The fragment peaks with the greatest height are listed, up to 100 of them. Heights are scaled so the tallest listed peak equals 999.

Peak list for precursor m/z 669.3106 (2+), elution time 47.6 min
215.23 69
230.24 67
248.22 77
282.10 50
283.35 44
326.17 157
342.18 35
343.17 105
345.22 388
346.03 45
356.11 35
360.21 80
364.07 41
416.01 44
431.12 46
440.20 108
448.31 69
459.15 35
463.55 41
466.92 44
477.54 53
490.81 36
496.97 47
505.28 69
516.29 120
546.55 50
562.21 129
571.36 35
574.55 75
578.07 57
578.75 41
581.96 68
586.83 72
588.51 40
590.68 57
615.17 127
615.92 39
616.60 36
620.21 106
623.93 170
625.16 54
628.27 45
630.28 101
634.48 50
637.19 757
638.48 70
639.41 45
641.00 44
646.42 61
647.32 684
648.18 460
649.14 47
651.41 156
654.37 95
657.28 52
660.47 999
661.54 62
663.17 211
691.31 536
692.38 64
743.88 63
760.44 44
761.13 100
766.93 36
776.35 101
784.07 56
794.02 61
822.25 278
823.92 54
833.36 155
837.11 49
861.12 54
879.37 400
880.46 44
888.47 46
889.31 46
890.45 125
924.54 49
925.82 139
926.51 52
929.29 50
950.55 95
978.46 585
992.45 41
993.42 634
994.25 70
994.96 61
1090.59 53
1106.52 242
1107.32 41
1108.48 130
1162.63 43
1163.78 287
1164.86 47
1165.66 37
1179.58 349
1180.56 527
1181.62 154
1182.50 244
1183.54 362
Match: (+229.16)-DC(+57.02)GEMGVQGR - 99%
Precursor error: -0.0 ppm | Intensity explained: 43% | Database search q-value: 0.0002 | Source protein: CDK5 regulatory subunit-associated protein 3 (PAPYR_170, A0ABQ8UWW2) | Organism: Paratrimastix pyriformis | Residues the ladder does not order: G9-R10
Identified fragments: y(3)-H2O+ = 342.18 | y(3)-NH3+ = 343.17 | b(1)+ = 345.22 | y(3)+ = 360.21 | b(2)+ = 505.28 | y(5)+ = 516.29 | b(3)+ = 562.21 | y(6)-NH3+ = 630.28 | y(6)+ = 647.32 | p-H2O++ = 660.47 | b(4)+ = 691.31 | b(4)+ 13C = 692.38 | y(7)+ = 776.35 | b(5)+ = 822.25 | y(8)+ = 833.36 | b(6)+ = 879.37 | b(6)+ 13C = 880.46 | b(7)+ = 978.46 | y(9)+ = 993.42 | y(9)+ 13C = 994.25 | b(8)+ = 1106.52

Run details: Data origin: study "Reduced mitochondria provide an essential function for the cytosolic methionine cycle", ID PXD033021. Sample from Paratrimastix pyriformis. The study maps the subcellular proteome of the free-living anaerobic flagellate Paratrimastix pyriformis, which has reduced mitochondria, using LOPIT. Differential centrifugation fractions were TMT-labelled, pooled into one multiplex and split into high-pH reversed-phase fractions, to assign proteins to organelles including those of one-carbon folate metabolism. Digestion enzyme: trypsin. Tandem mass spectra were obtained on Orbitrap Fusion by means of CID fragmentation. Low-resolution MS/MS; allow 0.5 m/z on fragment masses.